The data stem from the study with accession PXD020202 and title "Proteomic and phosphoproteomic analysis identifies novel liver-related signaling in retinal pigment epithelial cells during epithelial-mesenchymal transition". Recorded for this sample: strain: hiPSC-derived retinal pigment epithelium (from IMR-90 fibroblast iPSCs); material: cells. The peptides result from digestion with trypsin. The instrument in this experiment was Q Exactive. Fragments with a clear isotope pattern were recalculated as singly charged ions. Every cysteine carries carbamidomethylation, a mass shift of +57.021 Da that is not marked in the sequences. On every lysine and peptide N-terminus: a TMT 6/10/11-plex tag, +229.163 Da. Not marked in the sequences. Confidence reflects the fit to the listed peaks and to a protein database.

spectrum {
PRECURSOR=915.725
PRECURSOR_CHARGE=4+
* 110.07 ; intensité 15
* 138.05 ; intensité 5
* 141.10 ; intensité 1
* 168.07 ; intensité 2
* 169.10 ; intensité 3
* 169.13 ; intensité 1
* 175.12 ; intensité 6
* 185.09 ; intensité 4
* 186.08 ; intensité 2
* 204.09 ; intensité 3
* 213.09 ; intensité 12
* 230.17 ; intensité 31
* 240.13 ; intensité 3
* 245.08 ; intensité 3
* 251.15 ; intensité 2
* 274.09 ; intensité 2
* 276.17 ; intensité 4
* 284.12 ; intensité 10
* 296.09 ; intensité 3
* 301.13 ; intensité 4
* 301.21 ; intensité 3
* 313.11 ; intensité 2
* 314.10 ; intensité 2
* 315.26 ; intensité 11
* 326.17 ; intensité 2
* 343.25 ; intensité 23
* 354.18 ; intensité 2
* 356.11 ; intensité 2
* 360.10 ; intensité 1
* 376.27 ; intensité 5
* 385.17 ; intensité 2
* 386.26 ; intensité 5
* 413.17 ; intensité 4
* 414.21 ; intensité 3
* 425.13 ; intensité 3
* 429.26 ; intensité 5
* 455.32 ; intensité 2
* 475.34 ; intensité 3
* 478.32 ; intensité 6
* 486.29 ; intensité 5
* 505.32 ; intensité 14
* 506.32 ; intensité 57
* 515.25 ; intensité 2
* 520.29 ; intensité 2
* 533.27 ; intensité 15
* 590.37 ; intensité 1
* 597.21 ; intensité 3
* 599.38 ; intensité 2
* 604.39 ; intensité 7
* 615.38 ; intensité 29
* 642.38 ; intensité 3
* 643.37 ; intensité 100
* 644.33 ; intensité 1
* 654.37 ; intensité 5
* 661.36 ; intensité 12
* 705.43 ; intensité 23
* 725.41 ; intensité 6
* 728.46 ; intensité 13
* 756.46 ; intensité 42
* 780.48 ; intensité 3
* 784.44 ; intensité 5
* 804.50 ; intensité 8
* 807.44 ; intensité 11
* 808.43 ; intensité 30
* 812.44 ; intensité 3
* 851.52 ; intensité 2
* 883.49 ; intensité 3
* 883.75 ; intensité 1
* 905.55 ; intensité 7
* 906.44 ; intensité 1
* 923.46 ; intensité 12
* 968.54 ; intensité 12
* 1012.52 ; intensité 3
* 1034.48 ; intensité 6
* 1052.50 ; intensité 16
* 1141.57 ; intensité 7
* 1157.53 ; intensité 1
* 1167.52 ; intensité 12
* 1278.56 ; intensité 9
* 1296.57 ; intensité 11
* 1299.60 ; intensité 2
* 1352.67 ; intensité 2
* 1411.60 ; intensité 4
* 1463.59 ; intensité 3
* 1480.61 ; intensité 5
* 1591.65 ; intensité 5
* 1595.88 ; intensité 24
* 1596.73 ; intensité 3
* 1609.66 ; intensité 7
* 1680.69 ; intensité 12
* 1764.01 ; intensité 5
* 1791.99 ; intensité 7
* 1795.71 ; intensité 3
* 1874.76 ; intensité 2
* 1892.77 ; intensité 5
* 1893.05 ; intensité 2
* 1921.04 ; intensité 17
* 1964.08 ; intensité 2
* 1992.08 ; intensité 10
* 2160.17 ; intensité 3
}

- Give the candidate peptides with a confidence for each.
  1) AQGPAASAEEPKPVEAPAANS[Phospho]DQTVTVKE, probable

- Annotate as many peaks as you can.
    230.17 intact tag
  301.21 b1
  429.26 b2
  486.29 b3
  505.32 y2
  604.39 y3
  654.37 b5
  705.43 y4
  725.41 b6
  804.50 y5
  812.44 b7
  883.49 b8
  905.55 y6
  1012.52 b9
  1141.57 b10
  1595.88 b12
  1764.01 a14
  1791.99 b14
  1893.05 a15
  1921.04 b15
  1964.08 a16
  1992.08 b16
  2160.17 b18

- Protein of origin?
  Brain acid soluble protein 1 (BASP1, P80723), residues 199 to 227.